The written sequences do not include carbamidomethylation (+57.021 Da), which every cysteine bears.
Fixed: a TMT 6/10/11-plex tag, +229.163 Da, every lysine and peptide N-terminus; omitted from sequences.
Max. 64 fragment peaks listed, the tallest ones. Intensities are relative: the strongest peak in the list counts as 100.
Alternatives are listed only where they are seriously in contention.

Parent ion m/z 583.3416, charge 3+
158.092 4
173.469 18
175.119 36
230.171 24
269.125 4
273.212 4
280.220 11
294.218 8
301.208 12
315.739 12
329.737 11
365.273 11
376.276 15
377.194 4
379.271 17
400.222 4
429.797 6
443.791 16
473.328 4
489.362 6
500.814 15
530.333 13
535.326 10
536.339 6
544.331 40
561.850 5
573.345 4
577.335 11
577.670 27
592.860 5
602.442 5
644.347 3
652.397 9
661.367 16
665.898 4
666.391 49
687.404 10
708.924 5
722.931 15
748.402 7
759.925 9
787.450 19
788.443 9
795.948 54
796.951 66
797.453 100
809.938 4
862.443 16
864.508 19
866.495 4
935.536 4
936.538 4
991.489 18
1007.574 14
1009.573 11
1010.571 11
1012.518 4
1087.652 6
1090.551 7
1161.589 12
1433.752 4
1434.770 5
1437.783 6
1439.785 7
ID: KAVENSPFLER
Certainty: confident, 99%
Other contenders: nothing close
Mods: only the fixed ones | Molecular formula: C73[13C]8H132N18[15N]2O22 | Monoisotopic mass: 1747.0034 Da | Error: -0.3 ppm | Explained intensity: 44% | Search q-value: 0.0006 | Protein: Histidine kinase/HSP90-like ATPase domain-containing protein (CHLRE_09g386750v5, A8J1U1) | Species: Chlamydomonas reinhardtii | Neutral mass: 1747.003 Da
What each peak is:
175.119	y1+
661.367	y5+
748.402	y6+
862.443	y7+
991.489	y8+
1090.551	y9+
1161.589	y10+
294.218	b1++
329.737	b2++
379.271	b3++
443.791	b4++
500.814	b5++
1087.652	b6+
544.331	b6++
592.860	b7++
666.391	b8++
722.931	b9++
787.450	b10++
158.092	y1-NH3+
400.222	y3-NH3+
644.347	y5-NH3+
535.326	b6-H2O++
577.335	prec-H2O+++
577.670	prec-NH3+++
230.171	tag ion

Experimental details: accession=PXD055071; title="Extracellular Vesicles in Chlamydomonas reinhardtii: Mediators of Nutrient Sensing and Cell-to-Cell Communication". The sample was taken from Chlamydomonas reinhardtii. Cells grown in TAP or nitrogen-free TAP under continuous light at 25 °C; extracellular vesicles isolated from culture medium and proteins analysed by LC-MS/MS on an Orbitrap Fusion. Conditions of this sample: material: extracellular vesicles from culture medium. Proteolytic enzyme: trypsin. Instrument used: Orbitrap Fusion. Fragmentation used: HCD.